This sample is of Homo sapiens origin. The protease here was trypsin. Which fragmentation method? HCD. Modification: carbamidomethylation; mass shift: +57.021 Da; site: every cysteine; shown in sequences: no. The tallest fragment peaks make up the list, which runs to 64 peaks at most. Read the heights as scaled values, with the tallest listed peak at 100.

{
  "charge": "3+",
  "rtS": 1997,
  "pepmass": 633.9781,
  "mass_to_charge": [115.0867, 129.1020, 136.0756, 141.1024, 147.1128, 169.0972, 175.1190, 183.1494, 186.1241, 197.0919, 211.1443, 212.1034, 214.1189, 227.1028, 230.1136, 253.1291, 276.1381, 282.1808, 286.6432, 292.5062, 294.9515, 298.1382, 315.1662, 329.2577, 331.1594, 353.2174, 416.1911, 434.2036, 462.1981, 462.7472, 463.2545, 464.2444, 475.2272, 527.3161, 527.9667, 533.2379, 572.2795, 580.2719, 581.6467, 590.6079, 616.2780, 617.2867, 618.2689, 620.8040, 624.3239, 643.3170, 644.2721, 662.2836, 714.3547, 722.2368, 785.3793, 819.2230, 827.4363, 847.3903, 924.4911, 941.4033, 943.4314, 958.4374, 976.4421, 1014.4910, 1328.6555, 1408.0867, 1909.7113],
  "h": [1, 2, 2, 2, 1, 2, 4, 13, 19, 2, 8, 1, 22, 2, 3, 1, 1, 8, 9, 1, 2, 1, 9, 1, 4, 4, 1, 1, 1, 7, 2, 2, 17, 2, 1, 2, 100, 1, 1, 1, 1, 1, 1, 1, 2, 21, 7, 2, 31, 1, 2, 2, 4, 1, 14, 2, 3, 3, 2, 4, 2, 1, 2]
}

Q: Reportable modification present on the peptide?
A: Modifications to report: none.

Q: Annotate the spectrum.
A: y6 at 572.28; y8 at 714.35; b2 at 214.12; y7 at 643.32; a2 at 186.12; y5 at 475.23; y10 at 924.49; internal PL-CO at 183.15; y6^2 at 286.64; b3 at 315.17; internal PL at 211.14; internal PLA at 282.18; y10^2 at 462.75; y9 at 827.44; internal PLAA at 353.22; y1 at 175.12; b9 at 976.44; internal PNSYAE at 662.28; b2-NH3 at 197.09; internal AP at 169.10; internal EP at 227.10; internal PNSYA at 533.24; internal AP-CO at 141.10; b13 at 1328.66; Y immonium at 136.08; internal PNSY at 462.20; b3-NH3 at 298.14; internal PN at 212.10; b8 at 847.39

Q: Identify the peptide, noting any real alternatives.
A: {"NVTPNSYAEPLAAPGGGER": "very high, 99%"}

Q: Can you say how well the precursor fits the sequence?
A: Calc. m/z 633.9780, error +0.1 ppm.

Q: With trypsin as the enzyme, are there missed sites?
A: Zero.